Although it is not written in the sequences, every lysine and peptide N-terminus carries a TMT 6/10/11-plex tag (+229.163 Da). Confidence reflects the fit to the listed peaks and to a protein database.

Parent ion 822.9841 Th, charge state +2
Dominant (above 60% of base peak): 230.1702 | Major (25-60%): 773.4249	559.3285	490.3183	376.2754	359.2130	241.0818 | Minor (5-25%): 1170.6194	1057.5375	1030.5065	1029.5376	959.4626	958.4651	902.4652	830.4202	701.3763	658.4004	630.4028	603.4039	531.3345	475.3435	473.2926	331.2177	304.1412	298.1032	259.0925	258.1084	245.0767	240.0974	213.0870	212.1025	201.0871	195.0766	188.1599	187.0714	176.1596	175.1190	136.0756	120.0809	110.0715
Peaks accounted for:
376.2754: y1
475.3435: y2
359.2130: b1
958.4651: b6
1057.5375: b7
1170.6194: b8
331.2177: a1
1029.5376: a7
230.1702: cleaved tag
959.4626: b6 isotope
Potential peptides: {"EINEENVIVK": 0.99}
Share of listed intensity explained: 38%
Cleavages seen: 5 of 9
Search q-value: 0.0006
Neutral mass: 1643.954 Da
Peptide ends: one end was not made by the enzyme

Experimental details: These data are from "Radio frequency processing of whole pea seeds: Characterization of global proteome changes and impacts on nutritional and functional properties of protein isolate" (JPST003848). The biological source of the sample is Lathyrus oleraceus subsp. oleraceus. Experimental condition: material: seed protein isolate. Proteins were cut into peptides with trypsin. MS instrument: Q Exactive | fragmentation: HCD.